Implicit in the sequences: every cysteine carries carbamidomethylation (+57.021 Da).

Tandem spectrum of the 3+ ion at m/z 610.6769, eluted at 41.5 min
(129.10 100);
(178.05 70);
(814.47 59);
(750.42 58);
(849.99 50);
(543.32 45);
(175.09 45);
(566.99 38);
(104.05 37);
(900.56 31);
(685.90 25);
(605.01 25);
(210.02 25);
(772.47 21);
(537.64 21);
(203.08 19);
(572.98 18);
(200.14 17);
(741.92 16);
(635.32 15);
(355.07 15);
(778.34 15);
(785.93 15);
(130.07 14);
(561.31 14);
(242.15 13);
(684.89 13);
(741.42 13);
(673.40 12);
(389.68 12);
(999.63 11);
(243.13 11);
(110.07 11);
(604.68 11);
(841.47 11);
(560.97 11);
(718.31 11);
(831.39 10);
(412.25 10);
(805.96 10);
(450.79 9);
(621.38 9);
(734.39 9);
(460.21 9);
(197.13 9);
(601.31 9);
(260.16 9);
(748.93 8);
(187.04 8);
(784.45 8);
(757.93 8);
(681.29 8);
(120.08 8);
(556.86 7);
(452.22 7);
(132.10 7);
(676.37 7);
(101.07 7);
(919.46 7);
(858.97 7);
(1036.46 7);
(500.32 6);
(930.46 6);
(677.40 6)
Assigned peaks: immonium Q = 101.07, immonium M = 104.05, y1 = 132.10, a2 = 175.09, AK internal = 200.14, b2 = 203.08, y2-H2O = 242.15, y2-NH3 = 243.13, y2 = 260.16, y7++ = 450.79, y13+++ = 543.32, y9++ = 556.86, p-H2O+++ = 604.68, y10++ = 621.38, y5 = 673.40, y11++ = 685.90, b6 = 718.31, y12-H2O++ = 741.42, y12-NH3++ = 741.92, y12++ = 750.42, y6 = 772.47, b13++ = 785.93, y13-NH3++ = 805.96, y13++ = 814.47, b7 = 831.39, y14-NH3++ = 841.47, y14++ = 849.99, y7 = 900.56, b8 = 930.46, y8 = 999.63
Best candidate: MAKEEELVKVREKQL
Chance of being right: 0.99
Elemental formula: C79H140N22O25S; Theoretical neutral mass: 1829.0081 Da; Error: +0.4 ppm; Explained intensity: 52%; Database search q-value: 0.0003; Protein match: Myosin-9 (MYH9, P35579); Residues: 848-862

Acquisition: Sampled organism(s): Homo sapiens. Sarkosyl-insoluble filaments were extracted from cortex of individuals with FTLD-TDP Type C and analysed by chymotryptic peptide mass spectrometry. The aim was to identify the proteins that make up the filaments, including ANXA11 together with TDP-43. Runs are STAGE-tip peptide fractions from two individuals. Experimental condition: material: prefrontal cortex, sarkosyl-insoluble filament extract; clinical group: FTLD-TDP type C; extract: sarkosyl-insoluble, chymotrypsin digest; fraction: 2. The proteins were cleaved with chymotrypsin. For these measurements the instrument was Q Exactive Plus and fragmentation was done by HCD.